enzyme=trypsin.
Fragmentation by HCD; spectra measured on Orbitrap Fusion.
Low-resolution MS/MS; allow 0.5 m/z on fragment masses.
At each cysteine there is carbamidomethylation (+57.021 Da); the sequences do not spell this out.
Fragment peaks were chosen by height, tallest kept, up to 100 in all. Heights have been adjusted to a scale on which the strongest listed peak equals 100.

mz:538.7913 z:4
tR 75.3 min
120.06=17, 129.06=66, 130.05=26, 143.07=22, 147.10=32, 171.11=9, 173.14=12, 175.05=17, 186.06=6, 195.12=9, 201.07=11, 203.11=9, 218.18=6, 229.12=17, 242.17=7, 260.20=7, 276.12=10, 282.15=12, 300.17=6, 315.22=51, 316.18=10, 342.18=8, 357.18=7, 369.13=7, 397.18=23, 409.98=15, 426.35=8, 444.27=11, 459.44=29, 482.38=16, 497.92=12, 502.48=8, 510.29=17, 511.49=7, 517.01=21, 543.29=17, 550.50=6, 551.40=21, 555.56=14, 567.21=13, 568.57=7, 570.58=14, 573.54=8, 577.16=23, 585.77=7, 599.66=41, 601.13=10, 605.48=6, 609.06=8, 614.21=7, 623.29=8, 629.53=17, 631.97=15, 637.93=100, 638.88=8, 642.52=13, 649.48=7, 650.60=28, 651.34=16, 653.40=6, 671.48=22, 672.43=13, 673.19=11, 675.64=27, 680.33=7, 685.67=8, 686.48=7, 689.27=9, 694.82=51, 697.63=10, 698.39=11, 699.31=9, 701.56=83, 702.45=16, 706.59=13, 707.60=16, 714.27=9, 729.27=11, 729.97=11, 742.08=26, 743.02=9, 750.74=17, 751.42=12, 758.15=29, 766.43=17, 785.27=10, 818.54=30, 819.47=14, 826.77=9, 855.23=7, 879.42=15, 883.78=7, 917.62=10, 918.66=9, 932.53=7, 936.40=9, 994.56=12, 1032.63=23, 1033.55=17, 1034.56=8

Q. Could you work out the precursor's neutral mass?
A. 2151.136 Da, obtained as 4 × (m/z − 1.00728).

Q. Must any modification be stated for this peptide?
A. None.

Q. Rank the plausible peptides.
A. AGLDSGHIGGAALDVFKVEPAK
Match confidence: almost certain, 99%

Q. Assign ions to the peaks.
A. 120.06 immonium F, 129.06 b2, 147.10 y1, 218.18 y2, 242.17 b3, 315.22 y3, 357.18 b4, 444.27 y4 or b5, 543.29 y5, 573.54 y10 2+, 599.66 y18 3+, 609.06 y11 2+, 637.93 y19 3+, 653.40 y6-H2O, 671.48 y6, 694.82 y21 3+, 701.56 y14 2+, 751.42 b8, 758.15 y15 2+, 818.54 y7, 819.47 y7 M+1, 826.77 y16 2+, 917.62 y8, 936.40 b11, 1032.63 y9, 1033.55 y9 M+1

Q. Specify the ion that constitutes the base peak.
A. m/z 637.93 represents y19 3+, namely the last 19 residues (DSGHIGGAALDVFKVEPAK), charge 3+.

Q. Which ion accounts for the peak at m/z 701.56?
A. m/z 701.56 corresponds to y14 2+, i.e. the last 14 residues (GGAALDVFKVEPAK), charge 2+.

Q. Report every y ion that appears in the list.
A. y1, y2, y3, y5, y6, y7, y8, y9, y10, y11, y14, y15, y16, y18, y19 and y21.